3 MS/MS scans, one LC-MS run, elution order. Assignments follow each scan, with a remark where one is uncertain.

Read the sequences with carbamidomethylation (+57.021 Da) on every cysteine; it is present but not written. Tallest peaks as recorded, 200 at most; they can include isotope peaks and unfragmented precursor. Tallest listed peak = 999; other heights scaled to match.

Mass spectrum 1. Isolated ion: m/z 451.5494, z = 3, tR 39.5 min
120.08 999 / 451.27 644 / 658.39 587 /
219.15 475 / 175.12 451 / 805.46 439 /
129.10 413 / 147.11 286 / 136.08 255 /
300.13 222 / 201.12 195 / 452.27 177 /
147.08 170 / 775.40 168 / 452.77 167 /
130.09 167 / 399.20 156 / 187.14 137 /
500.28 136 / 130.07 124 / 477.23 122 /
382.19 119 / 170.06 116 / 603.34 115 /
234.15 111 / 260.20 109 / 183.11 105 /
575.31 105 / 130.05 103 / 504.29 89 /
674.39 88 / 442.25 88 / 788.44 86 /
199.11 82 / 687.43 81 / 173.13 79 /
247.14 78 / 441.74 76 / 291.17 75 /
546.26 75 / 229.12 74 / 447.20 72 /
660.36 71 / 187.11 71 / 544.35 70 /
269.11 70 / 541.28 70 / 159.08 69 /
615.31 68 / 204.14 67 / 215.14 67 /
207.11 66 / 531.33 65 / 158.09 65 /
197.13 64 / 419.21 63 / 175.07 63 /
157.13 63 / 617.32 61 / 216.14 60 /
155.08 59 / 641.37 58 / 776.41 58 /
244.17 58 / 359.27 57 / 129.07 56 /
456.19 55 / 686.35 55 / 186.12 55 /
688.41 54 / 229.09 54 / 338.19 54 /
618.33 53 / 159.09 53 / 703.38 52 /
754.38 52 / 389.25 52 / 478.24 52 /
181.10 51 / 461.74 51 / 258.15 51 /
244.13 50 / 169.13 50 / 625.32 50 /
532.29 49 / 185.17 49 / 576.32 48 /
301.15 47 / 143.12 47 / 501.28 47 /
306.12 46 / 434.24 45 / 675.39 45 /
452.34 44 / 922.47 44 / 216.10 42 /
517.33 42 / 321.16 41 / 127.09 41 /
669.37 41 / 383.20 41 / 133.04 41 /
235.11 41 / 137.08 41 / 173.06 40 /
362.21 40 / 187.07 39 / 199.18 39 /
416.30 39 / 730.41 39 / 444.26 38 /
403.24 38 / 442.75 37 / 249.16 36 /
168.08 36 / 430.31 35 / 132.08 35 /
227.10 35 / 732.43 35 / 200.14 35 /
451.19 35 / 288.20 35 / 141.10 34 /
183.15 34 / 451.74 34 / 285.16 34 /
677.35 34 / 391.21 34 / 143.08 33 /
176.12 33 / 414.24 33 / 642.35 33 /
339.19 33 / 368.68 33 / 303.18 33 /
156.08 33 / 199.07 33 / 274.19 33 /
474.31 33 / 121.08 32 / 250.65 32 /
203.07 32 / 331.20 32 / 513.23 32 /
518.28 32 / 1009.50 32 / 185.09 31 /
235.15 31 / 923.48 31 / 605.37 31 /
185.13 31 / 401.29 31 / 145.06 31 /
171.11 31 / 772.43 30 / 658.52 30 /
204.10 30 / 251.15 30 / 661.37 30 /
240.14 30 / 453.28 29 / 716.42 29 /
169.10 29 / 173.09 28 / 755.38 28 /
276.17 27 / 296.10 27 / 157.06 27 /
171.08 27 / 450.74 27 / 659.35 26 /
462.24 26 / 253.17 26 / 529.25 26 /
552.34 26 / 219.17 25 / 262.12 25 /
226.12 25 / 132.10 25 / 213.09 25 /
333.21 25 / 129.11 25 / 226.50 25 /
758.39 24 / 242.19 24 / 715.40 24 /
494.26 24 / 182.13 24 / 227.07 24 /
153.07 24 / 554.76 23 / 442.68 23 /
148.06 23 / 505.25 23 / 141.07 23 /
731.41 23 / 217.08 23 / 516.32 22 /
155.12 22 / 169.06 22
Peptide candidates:
#1 VEDSFDEDLKR (highly likely)
PTMs: none | Source protein: Vacuolar protein sorting-associated protein 27 (VPS27, A0ABP0DFN5) | Order not shown by the fragments: V1-E2, L9-K10
Peak assignments:
mz,ion
120.08,imm. F
121.08,imm. F M+1
129.11,imm. R
158.09,y1-17
175.12,y1
176.12,y1 M+1
200.14,y3-17(2+)
201.12,a2
229.12,b2
416.30,y3
461.74,y7(2+)
462.24,y7(2+) M+1
505.25,y8(2+)
531.33,y4
642.35,y5-18
660.36,y5
661.37,y5 M+1
775.40,y6
776.41,y6 M+1
922.47,y7
923.48,y7 M+1
1009.50,y8

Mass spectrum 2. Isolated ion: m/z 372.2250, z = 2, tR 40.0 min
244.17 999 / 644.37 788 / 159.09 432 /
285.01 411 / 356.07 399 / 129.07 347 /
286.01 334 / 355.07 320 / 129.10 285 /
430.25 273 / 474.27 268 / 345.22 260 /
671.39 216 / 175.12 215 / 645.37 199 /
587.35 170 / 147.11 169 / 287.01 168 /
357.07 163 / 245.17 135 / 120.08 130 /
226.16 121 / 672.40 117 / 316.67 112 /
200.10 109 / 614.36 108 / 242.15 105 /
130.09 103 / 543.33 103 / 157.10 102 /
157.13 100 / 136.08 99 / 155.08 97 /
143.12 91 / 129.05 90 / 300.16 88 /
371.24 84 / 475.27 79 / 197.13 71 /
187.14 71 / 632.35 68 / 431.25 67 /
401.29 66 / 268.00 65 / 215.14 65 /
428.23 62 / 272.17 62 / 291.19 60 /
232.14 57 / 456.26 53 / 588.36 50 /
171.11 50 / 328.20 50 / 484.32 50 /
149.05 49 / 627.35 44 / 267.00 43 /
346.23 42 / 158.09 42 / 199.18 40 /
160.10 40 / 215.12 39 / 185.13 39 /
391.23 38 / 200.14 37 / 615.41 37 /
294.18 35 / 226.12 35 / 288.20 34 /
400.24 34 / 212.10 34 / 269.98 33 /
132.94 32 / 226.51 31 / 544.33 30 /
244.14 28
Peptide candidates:
#1 VGLELGR (highly likely)
PTMs: none | Order not shown by the fragments: none
Peak assignments:
mz,ion
129.10,a2
157.10,b2
158.09,y1-17
175.12,y1
215.12,y2-17
232.14,y2
294.18,y5(2+)
300.16,internal GLE
328.20,y3-17
345.22,y3
346.23,y3 M+1
456.26,y4-18
474.27,y4
475.27,y4 M+1
587.35,y5
588.36,y5 M+1
627.35,y6-17
644.37,y6
645.37,y6 M+1
Likely co-fragmented peptide: AGALWPK [z=2] - b2 129.07, y1 147.11, b3 200.10, y2 244.17, y3 430.25, y4 543.33, y5 614.36, y6 671.39

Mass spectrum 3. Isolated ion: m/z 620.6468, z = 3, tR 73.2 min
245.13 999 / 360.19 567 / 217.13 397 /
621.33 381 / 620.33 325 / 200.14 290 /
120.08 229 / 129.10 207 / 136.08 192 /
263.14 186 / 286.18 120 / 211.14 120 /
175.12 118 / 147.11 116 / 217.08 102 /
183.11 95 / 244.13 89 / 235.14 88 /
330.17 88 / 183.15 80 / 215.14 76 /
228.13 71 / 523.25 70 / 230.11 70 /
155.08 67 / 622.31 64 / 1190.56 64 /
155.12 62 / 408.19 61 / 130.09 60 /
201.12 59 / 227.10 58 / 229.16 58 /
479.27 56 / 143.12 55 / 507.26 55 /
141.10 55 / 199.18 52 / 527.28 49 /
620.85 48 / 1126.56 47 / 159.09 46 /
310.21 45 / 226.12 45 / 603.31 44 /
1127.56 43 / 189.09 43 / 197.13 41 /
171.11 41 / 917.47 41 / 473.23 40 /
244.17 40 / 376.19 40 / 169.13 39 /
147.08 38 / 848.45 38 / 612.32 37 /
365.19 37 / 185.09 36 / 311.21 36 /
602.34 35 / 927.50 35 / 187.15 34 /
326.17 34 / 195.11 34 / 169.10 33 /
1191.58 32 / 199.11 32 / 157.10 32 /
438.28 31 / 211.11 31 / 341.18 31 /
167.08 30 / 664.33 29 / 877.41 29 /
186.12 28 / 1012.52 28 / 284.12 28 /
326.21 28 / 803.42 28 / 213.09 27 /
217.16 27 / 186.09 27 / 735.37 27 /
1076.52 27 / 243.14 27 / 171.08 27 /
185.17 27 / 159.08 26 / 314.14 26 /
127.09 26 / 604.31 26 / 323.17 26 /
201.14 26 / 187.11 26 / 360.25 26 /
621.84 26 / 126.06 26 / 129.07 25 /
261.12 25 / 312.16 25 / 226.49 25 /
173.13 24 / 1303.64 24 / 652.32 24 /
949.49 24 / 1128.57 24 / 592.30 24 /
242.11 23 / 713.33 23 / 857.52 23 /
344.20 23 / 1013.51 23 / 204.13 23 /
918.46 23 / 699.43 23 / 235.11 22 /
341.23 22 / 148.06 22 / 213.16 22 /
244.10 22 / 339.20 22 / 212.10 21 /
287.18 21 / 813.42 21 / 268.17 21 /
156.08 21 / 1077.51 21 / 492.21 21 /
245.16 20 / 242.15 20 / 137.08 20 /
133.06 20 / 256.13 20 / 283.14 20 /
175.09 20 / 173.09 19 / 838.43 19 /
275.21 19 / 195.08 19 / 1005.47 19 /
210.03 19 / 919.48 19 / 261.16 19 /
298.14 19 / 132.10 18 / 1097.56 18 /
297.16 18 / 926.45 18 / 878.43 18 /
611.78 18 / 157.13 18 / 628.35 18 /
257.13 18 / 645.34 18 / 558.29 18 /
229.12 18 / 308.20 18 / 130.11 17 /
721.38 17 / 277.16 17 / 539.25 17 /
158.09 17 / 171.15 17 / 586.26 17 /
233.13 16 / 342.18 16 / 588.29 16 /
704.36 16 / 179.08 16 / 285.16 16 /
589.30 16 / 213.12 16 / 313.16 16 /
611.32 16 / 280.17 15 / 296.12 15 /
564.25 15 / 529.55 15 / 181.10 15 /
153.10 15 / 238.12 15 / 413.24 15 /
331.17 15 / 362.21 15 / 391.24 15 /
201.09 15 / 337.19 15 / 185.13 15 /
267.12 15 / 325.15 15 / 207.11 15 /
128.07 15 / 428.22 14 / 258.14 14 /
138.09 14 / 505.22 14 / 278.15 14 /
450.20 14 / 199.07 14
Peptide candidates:
#1 NLSELINAQM[Oxidation]EYYKK (more likely than not)
Peak assignments:
mz,ion
129.10,y1-18
130.09,y1-17
130.11,y1-18 M+1
136.08,imm. Y
137.08,imm. Y M+1
147.11,y1
200.14,a2
201.14,a2 M+1
211.11,b2-17
228.13,b2
275.21,y2
297.16,b3-18
298.14,b3-17
438.28,y3
652.32,y10(2+)
838.43,b8-17
877.41,y6
1005.47,y7
1076.52,y8
1126.56,y9-64
1127.56,y9-64 M+1
1128.57,y9-64 M+2
1190.56,y9
1303.64,y10

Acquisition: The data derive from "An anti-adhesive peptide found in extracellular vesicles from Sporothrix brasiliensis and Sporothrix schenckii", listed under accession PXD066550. Source species: Sporothrix sp. Digestion: trypsin. MS2 spectra: HCD, acquired on Orbitrap Exploris 480.